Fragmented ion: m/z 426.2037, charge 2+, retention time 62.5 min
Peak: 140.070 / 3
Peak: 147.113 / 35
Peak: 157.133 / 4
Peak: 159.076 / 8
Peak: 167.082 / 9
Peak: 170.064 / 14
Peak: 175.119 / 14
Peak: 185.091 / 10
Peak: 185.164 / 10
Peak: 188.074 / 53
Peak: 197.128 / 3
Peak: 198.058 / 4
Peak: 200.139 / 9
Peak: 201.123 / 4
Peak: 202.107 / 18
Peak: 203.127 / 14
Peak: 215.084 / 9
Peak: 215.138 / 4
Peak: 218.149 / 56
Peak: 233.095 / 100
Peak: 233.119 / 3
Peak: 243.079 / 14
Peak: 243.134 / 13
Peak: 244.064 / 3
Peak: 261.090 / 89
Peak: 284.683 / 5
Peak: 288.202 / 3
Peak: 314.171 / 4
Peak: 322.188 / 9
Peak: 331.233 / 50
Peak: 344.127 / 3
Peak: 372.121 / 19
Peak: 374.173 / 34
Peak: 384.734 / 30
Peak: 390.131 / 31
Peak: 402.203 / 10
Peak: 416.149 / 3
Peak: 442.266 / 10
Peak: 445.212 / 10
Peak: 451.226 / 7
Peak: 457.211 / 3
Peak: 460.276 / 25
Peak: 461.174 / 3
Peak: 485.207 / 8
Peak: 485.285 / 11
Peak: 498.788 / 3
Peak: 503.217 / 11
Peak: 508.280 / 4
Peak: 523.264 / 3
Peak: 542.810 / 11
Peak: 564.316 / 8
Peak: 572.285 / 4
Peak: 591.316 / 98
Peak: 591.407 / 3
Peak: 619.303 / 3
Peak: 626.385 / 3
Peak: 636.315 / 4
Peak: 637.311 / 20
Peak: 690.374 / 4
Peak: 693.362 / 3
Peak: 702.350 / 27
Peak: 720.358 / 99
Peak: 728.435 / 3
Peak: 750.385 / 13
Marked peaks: a2 = 233.095, y6 = 720.358, y5 = 591.316, b2 = 261.090, y2 = 218.149, y3 = 331.233, y1 = 147.113, int(MEL) = 374.173, int(EME) = 390.131, y6-H2O = 702.350, y4 = 460.276, int(EME-H2O) = 372.121, b2-H2O = 243.079, int(EL) = 243.134, int(EMEL) = 503.217, int(MELA) = 445.212, y4-H2O = 442.266, y2-H2O = 200.139, int(EL-CO) = 215.138, int(ELA) = 314.171, y2-NH3 = 201.123
Suggested sequence: MEMELAK [confident, 99%]
Modifications: none
Monoisotopic mass: 850.3929 Da
Error: -0.0 ppm
Matched intensity: 67%
Bond coverage: 6 of 6
Precursor neutral mass: 850.393 Da

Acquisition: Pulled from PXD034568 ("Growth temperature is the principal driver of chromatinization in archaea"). The sample: organism: Methanomassiliicoccus luminyensis; strain: DSM 25720; material: cells; extract: whole cell extract; time: 10 days growth. Digestion: trypsin. Acquired on Q Exactive with HCD.